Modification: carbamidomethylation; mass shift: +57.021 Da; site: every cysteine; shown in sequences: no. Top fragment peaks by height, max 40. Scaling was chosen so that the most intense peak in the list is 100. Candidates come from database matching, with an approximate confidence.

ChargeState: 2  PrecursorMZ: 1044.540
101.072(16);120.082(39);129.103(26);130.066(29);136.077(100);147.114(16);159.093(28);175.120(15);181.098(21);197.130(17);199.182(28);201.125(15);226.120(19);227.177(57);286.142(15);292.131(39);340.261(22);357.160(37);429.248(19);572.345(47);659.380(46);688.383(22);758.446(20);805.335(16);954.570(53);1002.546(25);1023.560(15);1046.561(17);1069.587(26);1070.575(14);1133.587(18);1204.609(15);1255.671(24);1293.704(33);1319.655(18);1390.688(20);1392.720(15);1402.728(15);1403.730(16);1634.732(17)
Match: EISPMQFWDPVVSPQISK (confidence 90%)
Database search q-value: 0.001
Protein's organism: Candida albicans
Explained peaks: 101.072 -> immonium Q, 120.082 -> immonium F, 129.103 -> y1-H2O, 147.114 -> y1, 159.093 -> immonium W, 357.160 -> internal-PMQ, 572.345 -> y5, 659.380 -> y6, 758.446 -> y7, 805.335 -> internal-PMQFWD, 954.570 -> y9, 1069.587 -> y10, 1255.671 -> y11, 1402.728 -> y12, 1403.730 -> y12 M+1
Likely co-fragmented peptide: LIILDEADAMTNVAQNSLR (2+, m/z 1044.04): 175.120 -> y1, 227.177 -> b2, 340.261 -> b3, 688.383 -> y6, 1002.546 -> y9, 1133.587 -> y10, 1390.688 -> y13

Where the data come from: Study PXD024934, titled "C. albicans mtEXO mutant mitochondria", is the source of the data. The sample under study is from Candida albicans. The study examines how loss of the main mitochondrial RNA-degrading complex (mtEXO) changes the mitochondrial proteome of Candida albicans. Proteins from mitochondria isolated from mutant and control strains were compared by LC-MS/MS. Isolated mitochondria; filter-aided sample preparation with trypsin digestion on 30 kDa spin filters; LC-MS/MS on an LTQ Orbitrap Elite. Sample details: material: isolated mitochondria; extract: FASP trypsin digest. The proteins underwent trypsin digestion. The instrument was LTQ Orbitrap Elite, and the fragmentation method was HCD.